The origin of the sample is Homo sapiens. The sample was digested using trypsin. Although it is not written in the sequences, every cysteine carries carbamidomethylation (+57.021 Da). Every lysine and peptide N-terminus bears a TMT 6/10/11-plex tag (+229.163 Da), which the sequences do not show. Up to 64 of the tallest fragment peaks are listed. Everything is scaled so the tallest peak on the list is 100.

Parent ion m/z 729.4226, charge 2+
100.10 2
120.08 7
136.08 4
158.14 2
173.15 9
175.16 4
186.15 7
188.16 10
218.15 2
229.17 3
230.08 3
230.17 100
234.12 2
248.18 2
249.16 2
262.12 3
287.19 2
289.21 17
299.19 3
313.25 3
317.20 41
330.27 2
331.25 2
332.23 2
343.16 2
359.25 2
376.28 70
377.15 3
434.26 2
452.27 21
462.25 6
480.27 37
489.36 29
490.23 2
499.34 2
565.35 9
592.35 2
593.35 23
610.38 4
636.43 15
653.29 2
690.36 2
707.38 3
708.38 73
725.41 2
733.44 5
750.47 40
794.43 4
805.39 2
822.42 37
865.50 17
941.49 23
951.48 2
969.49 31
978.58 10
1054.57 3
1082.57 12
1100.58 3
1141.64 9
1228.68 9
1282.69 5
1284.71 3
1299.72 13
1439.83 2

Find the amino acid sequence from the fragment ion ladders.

A precursor at m/z 729.4226 with charge 2+ means a neutral mass of 1456.831 Da.

For the y series, read from the C-terminus and start from water plus a proton (19.018):
y1 376.28: +357.26 = K(+229.16)
y2 489.36: +113.08 = L/I
y3 636.43: +147.07 = F
y4 750.47: +114.04 = N
y5 865.50: +115.03 = D
y6 978.58: +113.08 = L/I
y7 1141.64: +163.06 = Y
What remains between the final y ion and the whole peptide (MH+)? 316.20 = S with the terminal +229.16

b ladder as read from the N-terminus, with a proton (1.007) as the base:
b1 317.20: +316.19 = S with the terminal +229.16
b2 480.27: +163.07 = Y
b3 593.35: +113.08 = L/I
b4 708.38: +115.03 = D
b5 822.42: +114.04 = N
b6 969.49: +147.07 = F
b7 1082.57: +113.08 = L/I
From the last b ion to the whole peptide (MH+ - H2O): 357.26 = K(+229.16)

Matched peptide: SYLDNFIK. Calculated mass: 1456.833 Da. Note that the steps do not separate L from I.

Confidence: 99%
Peaks accounted for: 376.28 y1, 489.36 y2, 636.43 y3, 750.47 y4, 865.50 y5, 978.58 y6, 1141.64 y7, 317.20 b1, 480.27 b2, 593.35 b3, 708.38 b4, 822.42 b5, 969.49 b6, 1082.57 b7, 359.25 y1-NH3, 733.44 y4-NH3, 462.25 b2-H2O, 690.36 b4-H2O, 805.39 b5-NH3, 951.48 b6-H2O, 289.21 a1, 452.27 a2, 565.35 a3, 794.43 a5, 941.49 a6, 1054.57 a7, 230.08 int. DN, 234.12 int. NF-CO, 262.12 int. NF, 343.16 int. LDN, 377.15 int. DNF, 490.23 int. LDNF, 120.08 F immonium, 136.08 Y immonium, 230.17 whole tag